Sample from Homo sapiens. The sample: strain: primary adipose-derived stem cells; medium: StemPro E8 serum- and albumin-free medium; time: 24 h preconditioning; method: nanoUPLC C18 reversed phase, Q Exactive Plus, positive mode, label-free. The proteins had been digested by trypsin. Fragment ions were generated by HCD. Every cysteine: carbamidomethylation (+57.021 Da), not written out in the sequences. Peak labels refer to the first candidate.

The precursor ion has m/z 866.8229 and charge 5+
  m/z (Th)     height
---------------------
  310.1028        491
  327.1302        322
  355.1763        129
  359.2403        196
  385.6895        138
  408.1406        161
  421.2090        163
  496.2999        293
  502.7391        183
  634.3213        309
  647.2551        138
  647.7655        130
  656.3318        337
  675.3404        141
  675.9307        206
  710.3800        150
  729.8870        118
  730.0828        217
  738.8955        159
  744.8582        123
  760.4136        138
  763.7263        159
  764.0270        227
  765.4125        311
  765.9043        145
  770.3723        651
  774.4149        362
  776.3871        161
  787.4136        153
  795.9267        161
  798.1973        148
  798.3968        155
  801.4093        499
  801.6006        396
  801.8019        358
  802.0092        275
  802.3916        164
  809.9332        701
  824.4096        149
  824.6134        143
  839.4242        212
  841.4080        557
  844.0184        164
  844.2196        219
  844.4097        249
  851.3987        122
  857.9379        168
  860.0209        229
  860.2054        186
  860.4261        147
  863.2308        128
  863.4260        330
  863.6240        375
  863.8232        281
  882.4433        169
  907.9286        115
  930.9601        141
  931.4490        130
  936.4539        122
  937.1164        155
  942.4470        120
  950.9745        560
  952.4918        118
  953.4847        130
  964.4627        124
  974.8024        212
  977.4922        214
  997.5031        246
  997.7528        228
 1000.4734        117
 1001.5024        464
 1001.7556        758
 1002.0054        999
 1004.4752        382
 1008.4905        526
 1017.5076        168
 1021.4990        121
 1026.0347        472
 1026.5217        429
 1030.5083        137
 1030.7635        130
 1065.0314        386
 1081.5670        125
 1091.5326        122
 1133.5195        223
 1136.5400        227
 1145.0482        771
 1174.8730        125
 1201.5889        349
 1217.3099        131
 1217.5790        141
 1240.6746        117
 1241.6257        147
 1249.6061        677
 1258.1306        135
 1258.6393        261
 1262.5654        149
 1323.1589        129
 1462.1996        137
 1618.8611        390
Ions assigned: 359.2403 y3, 496.2999 y4, 656.3318 y5, 770.3723 y6, 385.6895 y6++, 841.4080 y7, 421.2090 y7++, 1004.4752 y8, 502.7391 y8++, 1133.5195 y9, 1262.5654 y10, 950.9745 y16++, 634.3213 y16+++, 1008.4905 y17++, 1065.0314 y18++, 1145.0482 y19++, 1201.5889 y20++, 1258.1306 y21++, 936.4539 y23+++, 974.8024 y24+++, 1017.5076 y25+++, 824.4096 y34^5, 327.1302 b3, 907.9286 b15++, 964.4627 b16++, 863.4260 y14-NH3++, 1136.5400 y19-NH3++, 310.1028 b3-NH3, 355.1763 int. PWA, 408.1406 int. DYE, 824.6134 y34^5 iso1, 1258.6393 y21++ iso1
Top hit: NPDPWAKNLNEKDYELLCLDGTRKPVEEYANCHLAR selected as M+1
Match probability: 90%
Modifications: only the fixed ones
Formula: C188H290N54O60S2
Calculated monoisotopic mass: 4328.0743 Da
Intensity explained: 37%
Taxon: Homo sapiens
Observed mass: 4329.078 Da (M+1 peak)
Stretches of unproven order: N1-P2, P4-E11, Y14-E15, G21-V26, L34-R36